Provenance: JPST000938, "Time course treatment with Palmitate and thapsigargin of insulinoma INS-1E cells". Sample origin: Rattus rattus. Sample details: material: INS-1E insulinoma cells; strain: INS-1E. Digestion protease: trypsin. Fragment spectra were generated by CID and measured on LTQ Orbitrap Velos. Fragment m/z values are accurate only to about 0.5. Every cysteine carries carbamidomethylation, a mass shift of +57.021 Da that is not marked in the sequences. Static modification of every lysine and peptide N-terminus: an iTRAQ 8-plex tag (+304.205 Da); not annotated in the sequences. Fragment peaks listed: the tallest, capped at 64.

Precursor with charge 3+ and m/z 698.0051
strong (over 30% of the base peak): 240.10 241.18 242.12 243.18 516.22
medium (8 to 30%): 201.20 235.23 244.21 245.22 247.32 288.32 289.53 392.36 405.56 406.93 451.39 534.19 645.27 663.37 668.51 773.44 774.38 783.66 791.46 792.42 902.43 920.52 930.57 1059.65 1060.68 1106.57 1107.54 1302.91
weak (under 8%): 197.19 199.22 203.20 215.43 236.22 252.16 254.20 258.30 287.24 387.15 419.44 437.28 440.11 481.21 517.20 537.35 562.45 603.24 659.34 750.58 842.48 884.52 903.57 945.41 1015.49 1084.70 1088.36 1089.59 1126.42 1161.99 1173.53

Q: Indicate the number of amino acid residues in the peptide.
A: Residue count: 14.

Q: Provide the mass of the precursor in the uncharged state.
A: In daltons, 2090.993, from (m/z − 1.00728) × 3.

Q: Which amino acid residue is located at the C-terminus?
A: Arginine, i.e. R.

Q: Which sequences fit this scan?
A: SYIDFEIEQEETER
Chance of being right: 99%

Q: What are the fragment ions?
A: b4 = 783.66, y5 = 663.37, b6 = 1059.65, y6-H2O = 773.44, b3 = 668.51, b6 M+1 = 1060.68, y7 = 920.52, b1 = 392.36, b5 = 930.57, y6 = 791.46, b2-H2O = 537.35, y3 2+ = 203.20, y2-NH3 = 287.24

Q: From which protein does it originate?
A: Crooked neck-like protein 1 (Crnkl1, P63155, Rattus norvegicus), residues 520 to 533 (not unique: other genes encoding it, 1).

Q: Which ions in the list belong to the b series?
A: b1, b3, b4, b5 and b6.

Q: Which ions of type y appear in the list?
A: y3, y5, y6 and y7.

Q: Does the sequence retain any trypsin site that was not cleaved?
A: None were missed.